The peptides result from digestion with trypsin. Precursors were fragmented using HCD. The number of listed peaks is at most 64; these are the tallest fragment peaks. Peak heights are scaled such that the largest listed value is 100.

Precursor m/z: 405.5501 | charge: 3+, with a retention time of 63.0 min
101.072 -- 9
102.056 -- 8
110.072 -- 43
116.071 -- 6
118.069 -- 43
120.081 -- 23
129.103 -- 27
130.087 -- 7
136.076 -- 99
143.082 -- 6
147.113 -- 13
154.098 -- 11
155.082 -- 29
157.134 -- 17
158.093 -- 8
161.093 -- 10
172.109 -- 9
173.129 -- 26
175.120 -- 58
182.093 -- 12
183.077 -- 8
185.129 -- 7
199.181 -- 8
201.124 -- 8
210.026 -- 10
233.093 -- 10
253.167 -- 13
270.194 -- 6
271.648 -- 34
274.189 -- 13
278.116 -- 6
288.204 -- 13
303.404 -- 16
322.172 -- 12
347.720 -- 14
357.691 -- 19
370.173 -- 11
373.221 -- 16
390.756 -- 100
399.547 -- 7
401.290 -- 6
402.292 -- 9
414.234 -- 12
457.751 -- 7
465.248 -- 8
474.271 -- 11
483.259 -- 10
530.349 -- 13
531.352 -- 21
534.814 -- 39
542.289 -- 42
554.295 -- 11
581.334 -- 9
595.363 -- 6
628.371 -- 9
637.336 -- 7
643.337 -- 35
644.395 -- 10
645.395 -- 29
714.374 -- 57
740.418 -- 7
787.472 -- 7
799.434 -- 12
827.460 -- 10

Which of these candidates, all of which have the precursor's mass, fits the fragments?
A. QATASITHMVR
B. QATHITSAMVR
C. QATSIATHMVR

C; QATSIATHMVR.

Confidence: 0.99
Interpreted peaks: 101.07 a1; 110.07 immonium H; 158.09 y1-NH3; 172.11 a2; 175.12 y1; 182.09 b2-H2O; 183.08 b2-NH3; 271.65 y4(2+); 274.19 y2; 322.17 y5(2+); 357.69 y6(2+); 370.17 b4-H2O; 399.55 prec-H2O(3+); 414.23 y7(2+); 457.75 y8(2+); 483.26 b5-H2O; 542.29 y4; 554.30 b6-H2O; 643.34 y5; 714.37 y6; 827.46 y7